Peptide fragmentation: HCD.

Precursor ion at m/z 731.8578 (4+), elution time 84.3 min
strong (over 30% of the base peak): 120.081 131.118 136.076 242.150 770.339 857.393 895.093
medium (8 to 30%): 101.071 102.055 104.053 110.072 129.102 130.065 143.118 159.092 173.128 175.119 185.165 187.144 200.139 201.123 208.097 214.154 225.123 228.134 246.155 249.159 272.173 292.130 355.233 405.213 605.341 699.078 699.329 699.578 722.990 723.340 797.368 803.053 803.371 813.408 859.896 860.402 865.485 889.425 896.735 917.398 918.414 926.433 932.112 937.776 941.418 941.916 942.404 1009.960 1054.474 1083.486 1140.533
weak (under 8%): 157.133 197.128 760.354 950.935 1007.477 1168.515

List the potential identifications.
#1 LQLYQLFHYLNHWNHFGSGYRGSS, secure, 99%

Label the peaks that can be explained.
| m/z | ion |
|---|---|
| 101.07 | immonium Q |
| 110.07 | immonium H |
| 120.08 | immonium F |
| 136.08 | immonium Y |
| 159.09 | immonium W |
| 200.14 | int(LN-CO) |
| 214.15 | a2 |
| 225.12 | b2-NH3 |
| 228.13 | int(LN) |
| 242.15 | b2 |
| 292.13 | int(YQ) |
| 355.23 | b3 |
| 405.21 | int(QLY) |
| 760.35 | y19^3 |
| 770.34 | y8 |
| 803.05 | y20^3 |
| 857.39 | y21^3 |
| 859.90 | y15^2 |
| 860.40 | y15^2 13C |
| 895.09 | y22^3 |
| 917.40 | y9 |
| 937.78 | y23^3 |
| 941.42 | y16^2 |
| 941.92 | y16^2 13C |
| 1009.96 | y17^2 |
| 1054.47 | y10 |
| 1083.49 | y18^2 |
| 1168.52 | y11 |

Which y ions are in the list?
y8, y9, y10, y11, y15, y16, y17, y18, y19, y20, y21, y22 and y23.

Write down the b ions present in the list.
b2 and b3.